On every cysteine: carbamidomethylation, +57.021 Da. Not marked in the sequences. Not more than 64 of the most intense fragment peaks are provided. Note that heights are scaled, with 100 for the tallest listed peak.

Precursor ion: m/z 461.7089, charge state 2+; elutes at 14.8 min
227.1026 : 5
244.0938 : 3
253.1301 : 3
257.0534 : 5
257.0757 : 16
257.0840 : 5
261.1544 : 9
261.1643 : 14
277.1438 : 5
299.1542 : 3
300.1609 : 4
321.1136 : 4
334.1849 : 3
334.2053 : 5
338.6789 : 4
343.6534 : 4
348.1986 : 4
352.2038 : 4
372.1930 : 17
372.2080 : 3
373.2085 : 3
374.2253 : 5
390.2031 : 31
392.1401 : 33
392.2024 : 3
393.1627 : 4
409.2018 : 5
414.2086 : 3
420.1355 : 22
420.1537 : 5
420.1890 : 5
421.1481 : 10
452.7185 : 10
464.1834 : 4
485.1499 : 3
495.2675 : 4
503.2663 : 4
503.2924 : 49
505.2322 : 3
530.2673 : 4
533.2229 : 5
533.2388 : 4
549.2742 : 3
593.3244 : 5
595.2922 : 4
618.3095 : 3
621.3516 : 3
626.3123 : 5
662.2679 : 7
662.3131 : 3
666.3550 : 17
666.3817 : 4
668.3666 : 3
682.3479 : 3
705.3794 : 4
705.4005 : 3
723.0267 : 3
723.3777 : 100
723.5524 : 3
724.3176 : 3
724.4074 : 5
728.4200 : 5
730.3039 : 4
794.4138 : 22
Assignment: MCQLENK (about even)
Marked peaks: [(503.2924, "y4"), (392.1401, "a3"), (390.2031, "y3"), (420.1355, "b3"), (372.1930, "y3-H2O"), (261.1544, "y2"), (662.2679, "b5"), (533.2229, "b4"), (505.2322, "a4")]

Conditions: organism=Arabidopsis thaliana. Experimental condition: material: seedlings; time: 10 days; extract: anti-GFP immunoprecipitation. The peptides come from proteins digested with trypsin. Precursors were fragmented using CID; instrument: timsTOF Pro.